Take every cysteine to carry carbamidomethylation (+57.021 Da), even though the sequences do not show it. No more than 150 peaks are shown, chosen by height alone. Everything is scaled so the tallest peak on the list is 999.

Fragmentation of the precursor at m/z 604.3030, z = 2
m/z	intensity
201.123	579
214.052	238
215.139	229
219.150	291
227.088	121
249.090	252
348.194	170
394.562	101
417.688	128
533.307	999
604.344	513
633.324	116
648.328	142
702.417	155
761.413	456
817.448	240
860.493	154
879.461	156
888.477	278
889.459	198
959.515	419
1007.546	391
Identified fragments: 702.417: y6; 817.448: y7 +D; 888.477: y8 +A; 959.515: y9 +A; 249.090: b2 +TM(+15.99)
Interpretation: TM(+15.99)AADALELTR (good, 90%)
Chemical formula: C49H86N14O19S
Mass error: +0.0 ppm
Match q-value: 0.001
Precursor neutral mass: 1206.591 Da
Order not shown by the fragments: T1-M2, A6-R11

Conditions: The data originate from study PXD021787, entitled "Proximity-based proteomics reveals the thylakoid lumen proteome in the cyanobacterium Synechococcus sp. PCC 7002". The study covers Synechococcus sp. and Picosynechococcus sp. PCC 7002. Protease used: trypsin. The instrument was Q Exactive HF-X. Charge deconvolution was applied to those fragments whose charge was readable.